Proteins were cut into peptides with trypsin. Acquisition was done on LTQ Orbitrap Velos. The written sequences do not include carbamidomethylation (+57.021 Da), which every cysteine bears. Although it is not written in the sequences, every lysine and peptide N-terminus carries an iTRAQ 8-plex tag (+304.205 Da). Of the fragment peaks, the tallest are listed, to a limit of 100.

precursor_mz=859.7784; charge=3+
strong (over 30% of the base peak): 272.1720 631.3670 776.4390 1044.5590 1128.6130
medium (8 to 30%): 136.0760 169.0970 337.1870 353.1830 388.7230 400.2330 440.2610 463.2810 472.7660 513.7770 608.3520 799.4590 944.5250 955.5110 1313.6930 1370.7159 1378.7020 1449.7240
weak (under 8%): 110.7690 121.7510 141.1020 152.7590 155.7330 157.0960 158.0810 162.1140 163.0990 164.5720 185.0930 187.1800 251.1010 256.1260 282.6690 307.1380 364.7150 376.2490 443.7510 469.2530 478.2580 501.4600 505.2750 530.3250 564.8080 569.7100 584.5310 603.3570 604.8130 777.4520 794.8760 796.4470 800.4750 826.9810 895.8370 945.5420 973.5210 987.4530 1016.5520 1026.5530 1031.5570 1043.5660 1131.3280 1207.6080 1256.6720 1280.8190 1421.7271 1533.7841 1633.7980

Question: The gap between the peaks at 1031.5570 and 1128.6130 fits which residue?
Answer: Observed 97.0560, residue mass 97.0528, matched to proline (P).

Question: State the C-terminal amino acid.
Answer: The residue is arginine (R).

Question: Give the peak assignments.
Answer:
y2 +PR: 272.1720
y4 +PA: 440.2610
y6 +PA: 608.3520
y8 +PA: 776.4390
y8++: 388.7230
y10 +PA: 944.5250
y10++: 472.7660
y11 +S: 1031.5570
y12 +P: 1128.6130
y12++: 564.8080
y14 +GA: 1256.6720
y15 +G: 1313.6930
y16 +G: 1370.7159
y17 +Y: 1533.7841
b1 +A: 376.2490
b2 +S: 463.2810
b4 +PA: 631.3670
b6 +PA: 799.4590
b8 +SS: 973.5210
b9 +A: 1044.5590
b13: 1378.7020
b14 +A: 1449.7240
b16 +PS: 1633.7980
b8-H2O: 955.5110
b9-H2O: 1026.5530
a14: 1421.7271
internal PA-CO: 141.1020
internal SP-CO: 157.0960
internal PA: 169.0970
internal SP: 185.0930
internal SPA: 256.1260
internal PAPA: 337.1870
internal SPAP: 353.1830
internal PAPAPA: 505.2750
Y immonium: 136.0760

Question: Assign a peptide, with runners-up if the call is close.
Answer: ASPAPASSAYGGGAPSPAPAPAPAPR (0.99)